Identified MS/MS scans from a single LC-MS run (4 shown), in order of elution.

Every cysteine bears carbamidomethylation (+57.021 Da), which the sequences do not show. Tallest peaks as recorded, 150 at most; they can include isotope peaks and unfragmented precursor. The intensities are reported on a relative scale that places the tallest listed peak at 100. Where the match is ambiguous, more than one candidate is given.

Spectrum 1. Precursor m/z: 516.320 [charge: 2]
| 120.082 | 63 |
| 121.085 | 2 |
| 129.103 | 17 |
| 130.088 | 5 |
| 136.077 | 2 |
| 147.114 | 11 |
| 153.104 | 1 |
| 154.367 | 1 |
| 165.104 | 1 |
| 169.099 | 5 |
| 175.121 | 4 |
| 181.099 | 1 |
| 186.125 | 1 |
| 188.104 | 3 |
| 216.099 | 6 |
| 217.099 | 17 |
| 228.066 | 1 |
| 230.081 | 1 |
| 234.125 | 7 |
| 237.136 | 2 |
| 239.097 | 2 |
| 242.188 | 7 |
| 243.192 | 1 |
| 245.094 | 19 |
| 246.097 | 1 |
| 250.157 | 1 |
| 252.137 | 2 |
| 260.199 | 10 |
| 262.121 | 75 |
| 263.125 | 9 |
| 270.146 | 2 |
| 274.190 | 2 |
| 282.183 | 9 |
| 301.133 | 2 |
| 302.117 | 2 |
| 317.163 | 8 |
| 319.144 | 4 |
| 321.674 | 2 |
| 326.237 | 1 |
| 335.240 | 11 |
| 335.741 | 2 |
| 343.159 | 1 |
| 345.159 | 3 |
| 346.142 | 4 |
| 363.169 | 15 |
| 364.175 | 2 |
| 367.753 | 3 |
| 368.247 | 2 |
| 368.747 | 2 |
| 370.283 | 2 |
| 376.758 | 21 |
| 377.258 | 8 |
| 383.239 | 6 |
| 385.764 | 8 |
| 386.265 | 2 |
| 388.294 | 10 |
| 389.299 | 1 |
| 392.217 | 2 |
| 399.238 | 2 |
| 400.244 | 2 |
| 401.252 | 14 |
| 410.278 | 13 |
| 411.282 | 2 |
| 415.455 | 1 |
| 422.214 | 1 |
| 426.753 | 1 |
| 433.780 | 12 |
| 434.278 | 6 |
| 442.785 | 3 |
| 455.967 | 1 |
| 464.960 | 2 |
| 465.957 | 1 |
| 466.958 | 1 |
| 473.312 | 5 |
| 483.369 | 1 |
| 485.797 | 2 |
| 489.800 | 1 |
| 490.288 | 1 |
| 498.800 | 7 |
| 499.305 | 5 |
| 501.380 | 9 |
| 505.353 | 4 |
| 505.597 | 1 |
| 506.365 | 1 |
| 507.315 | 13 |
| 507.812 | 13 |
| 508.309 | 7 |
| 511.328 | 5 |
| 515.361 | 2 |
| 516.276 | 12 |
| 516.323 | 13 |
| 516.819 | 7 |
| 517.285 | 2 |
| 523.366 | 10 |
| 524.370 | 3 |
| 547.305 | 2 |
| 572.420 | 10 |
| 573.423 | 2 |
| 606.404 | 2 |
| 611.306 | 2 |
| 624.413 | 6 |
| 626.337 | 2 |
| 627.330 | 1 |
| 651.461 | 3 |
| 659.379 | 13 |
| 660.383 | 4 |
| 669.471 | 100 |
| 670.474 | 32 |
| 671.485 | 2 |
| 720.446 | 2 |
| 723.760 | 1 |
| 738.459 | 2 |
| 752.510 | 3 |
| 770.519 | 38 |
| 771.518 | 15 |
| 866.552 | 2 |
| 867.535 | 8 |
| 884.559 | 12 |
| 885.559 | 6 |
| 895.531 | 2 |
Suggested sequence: FNTPALKKL (99%)
Mods: none
Protein: Tyrosine--tRNA ligase, cytoplasmic (YARS1, P54577)
Location: 328-336
Ion assignments: y6 at 669.471, b2 at 262.121, Imm-F at 120.082, y7 at 770.519, y6 iso1 at 670.474, y7-H2O++ at 376.758, b2-NH3 at 245.094, b3 at 363.169, y7 iso1 at 771.518, int. PALK at 410.278, precursor++ at 516.323, precursor-H2O++ at 507.315, precursor-H2O++ iso1 at 507.812, y8-H2O++ at 433.780, y8 at 884.559, y6++ at 335.240, y5 at 572.420, y2 at 260.199, y3 at 388.294, y4 at 501.380, int. PAL at 282.183, b2 iso1 at 263.125, y7-H2O++ iso1 at 377.258, y8-NH3 at 867.535, y7++ at 385.764, a2 at 234.125, precursor-H2O++ iso2 at 508.309, y2-H2O at 242.188, y8 iso1 at 885.559, y8-H2O++ iso1 at 434.278, int. NT at 216.099, int. PA at 169.099, b3-NH3 at 346.142, b3-H2O at 345.159, y8++ at 442.785, int. NT-CO at 188.104, y7-H2O at 752.510, y8-H2O at 866.552, Imm-F iso1 at 121.085, y6++ iso1 at 335.741, b6-H2O at 626.337, int. TPA-H2O at 252.137, y7++ iso1 at 386.265, b3 iso1 at 364.175, int. TPA at 270.146, y3-H2O at 370.283, int. PALK iso1 at 411.282, y5 iso1 at 573.423, y4-H2O at 483.369, y3 iso1 at 389.299, y2-H2O iso1 at 243.192, b2-NH3 iso1 at 246.097

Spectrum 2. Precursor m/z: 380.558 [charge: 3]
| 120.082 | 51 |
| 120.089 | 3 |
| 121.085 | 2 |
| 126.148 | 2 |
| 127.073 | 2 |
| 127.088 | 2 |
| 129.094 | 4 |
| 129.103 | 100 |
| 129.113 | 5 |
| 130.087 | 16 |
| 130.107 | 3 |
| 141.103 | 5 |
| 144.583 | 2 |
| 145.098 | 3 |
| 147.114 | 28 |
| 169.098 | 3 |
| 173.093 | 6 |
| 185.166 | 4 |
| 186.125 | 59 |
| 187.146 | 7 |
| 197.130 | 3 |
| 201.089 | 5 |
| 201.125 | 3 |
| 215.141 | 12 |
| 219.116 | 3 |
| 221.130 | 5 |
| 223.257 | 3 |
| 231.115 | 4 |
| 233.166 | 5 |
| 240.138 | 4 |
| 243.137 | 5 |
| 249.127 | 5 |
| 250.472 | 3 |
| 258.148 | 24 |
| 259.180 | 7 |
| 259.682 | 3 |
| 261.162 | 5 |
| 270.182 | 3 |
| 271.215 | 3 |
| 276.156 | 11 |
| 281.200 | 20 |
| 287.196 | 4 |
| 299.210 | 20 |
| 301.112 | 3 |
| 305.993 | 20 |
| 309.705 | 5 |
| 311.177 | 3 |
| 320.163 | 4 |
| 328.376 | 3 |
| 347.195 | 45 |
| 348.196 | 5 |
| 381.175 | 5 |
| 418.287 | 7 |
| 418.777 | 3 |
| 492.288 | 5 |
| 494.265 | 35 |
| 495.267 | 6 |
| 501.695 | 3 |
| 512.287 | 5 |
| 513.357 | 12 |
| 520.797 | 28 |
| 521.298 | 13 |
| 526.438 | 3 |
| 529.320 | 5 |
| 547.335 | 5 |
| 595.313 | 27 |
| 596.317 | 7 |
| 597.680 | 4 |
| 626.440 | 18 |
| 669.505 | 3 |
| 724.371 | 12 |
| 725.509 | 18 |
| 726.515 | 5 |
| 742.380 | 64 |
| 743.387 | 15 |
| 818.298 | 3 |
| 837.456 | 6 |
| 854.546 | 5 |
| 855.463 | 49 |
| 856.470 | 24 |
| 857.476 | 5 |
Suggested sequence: RKIFTFAEK (90%)
Mods: none
Protein: Tyrosine--tRNA ligase, cytoplasmic (YARS1, P54577)
Location: 189-197
Ion assignments: y1-H2O at 129.103, y6 at 742.380, Imm-F at 120.082, y7 at 855.463, y3 at 347.195, y4 at 494.265, y1 at 147.114, y5 at 595.313, y7 iso1 at 856.470, y2-H2O at 258.148, y1-NH3 at 130.087, y6 iso1 at 743.387, y6-H2O at 724.371, y2 at 276.156, y5 iso1 at 596.317, y4 iso1 at 495.267, y7-H2O at 837.456, int. AE-CO at 173.093, int. FT-CO at 221.130, int. IF at 261.162, y7 iso2 at 857.476, a1 at 129.113, int. IF-CO at 233.166, y3 iso1 at 348.196, int. FT at 249.127, y8++ at 492.288, int. AE at 201.089, int. TFA at 320.163, int. FT-H2O at 231.115, int. FA at 219.116, y1-H2O iso1 at 130.107, Imm-F iso1 at 121.085

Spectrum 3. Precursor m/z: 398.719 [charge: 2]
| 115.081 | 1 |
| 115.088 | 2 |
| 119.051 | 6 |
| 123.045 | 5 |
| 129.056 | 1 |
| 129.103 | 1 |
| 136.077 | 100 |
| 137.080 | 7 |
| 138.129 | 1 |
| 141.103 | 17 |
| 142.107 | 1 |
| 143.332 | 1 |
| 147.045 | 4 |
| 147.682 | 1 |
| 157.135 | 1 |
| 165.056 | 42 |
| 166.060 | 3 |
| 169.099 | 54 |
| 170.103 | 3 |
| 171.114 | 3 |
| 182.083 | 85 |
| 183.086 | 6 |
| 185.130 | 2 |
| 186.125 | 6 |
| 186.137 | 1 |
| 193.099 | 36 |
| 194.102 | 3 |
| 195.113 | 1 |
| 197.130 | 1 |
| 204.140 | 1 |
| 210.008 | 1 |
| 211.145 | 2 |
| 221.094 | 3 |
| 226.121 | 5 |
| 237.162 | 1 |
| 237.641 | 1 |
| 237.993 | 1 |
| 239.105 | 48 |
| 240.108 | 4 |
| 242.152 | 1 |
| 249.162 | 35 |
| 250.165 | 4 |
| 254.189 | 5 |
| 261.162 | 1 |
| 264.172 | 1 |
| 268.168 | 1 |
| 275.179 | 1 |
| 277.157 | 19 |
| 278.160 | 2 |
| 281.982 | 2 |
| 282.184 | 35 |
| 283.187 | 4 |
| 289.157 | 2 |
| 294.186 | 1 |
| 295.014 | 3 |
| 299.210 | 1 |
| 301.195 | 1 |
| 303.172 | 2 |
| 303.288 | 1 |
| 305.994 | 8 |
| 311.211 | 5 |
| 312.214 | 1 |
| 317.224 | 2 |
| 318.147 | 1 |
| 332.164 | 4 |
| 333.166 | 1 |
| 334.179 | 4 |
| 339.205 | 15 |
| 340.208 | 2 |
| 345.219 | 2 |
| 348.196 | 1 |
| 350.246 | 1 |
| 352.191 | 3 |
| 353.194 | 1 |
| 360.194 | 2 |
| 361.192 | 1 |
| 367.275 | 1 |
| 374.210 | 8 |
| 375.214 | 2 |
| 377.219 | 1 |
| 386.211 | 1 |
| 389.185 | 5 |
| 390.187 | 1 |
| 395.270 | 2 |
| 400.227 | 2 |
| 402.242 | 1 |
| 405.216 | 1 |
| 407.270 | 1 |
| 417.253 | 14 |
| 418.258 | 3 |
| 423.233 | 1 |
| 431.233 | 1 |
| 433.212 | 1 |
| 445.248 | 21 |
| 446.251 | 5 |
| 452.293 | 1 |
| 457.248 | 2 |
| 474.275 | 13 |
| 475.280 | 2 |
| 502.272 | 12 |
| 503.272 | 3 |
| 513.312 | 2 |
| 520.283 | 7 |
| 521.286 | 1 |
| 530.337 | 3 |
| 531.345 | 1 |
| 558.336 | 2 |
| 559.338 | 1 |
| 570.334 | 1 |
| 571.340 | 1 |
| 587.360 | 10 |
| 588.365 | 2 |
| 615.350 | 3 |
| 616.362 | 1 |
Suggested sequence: YLPALGY (95%)
Mods: none
Protein: Tyrosine--tRNA ligase, cytoplasmic (YARS1, P54577)
Location: 198-204
Ion assignments: Imm-Y at 136.077, y1 at 182.083, int. PA at 169.099, y2 at 239.105, a2 at 249.162, int. LPA at 282.184, b4 at 445.248, b2 at 277.157, int. PA-CO at 141.103, int. PALG at 339.205, a4 at 417.253, a6 at 587.360, b3 at 374.210, y5 at 520.283, Imm-Y iso1 at 137.080, y1 iso1 at 183.086, b4 iso1 at 446.251, y2 iso1 at 240.108, int. LPA iso1 at 283.187, a2 iso1 at 250.165, y3-H2O at 334.179, y3 at 352.191, int. PA iso1 at 170.103, y2-H2O at 221.094, b6 at 615.350, a5 at 530.337, int. LG at 171.114, a4 iso1 at 418.258, a6 iso1 at 588.365, int. PALG iso1 at 340.208, b5 at 558.336, int. LP at 211.145, b3 iso1 at 375.214, int. LPAL at 395.270, b2 iso1 at 278.160, int. AL at 185.130, y5 iso1 at 521.286, a5 iso1 at 531.345, int. ALG at 242.152, int. AL-CO at 157.135, int. PA-CO iso1 at 142.107, y4-H2O at 405.216, b5 iso1 at 559.338, y4 at 423.233, y3 iso1 at 353.194

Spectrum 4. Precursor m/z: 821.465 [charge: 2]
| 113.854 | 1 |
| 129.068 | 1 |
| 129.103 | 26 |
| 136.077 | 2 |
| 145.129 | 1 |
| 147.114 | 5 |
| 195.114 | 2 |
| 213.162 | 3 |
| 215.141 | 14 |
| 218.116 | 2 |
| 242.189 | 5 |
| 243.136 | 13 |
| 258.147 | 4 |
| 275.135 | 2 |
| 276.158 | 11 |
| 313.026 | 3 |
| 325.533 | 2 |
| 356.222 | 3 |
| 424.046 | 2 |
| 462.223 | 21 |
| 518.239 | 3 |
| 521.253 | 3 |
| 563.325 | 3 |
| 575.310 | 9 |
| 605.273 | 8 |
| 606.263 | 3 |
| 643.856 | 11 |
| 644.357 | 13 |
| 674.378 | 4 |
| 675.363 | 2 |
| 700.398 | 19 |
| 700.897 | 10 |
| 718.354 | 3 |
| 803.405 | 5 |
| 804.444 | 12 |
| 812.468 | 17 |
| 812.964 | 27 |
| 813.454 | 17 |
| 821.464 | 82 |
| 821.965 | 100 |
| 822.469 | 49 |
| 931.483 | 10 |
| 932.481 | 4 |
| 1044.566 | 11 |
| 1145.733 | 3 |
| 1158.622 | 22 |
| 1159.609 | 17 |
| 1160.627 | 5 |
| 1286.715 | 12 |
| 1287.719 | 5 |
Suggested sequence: LITRNLQEVLGEEK (90%)
Mods: none
Protein: Tyrosine--tRNA ligase, cytoplasmic (YARS1, P54577)
Location: 13-26
Ion assignments: precursor++ iso1 at 821.965, precursor++ at 821.464, precursor++ iso2 at 822.469, precursor-NH3++ at 812.964, y1-H2O at 129.103, y10 at 1158.622, y4 at 462.223, precursor-H2O++ at 812.468, int. IT at 215.141, y9 at 1044.566, y2 at 276.158, y8 at 931.483, y5 at 575.310, y1 at 147.114, y6 at 674.378, y2-H2O at 258.147, y8 iso1 at 932.481, int. VL at 213.162

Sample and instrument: The biological source of the sample is Homo sapiens. Fragmentation: HCD.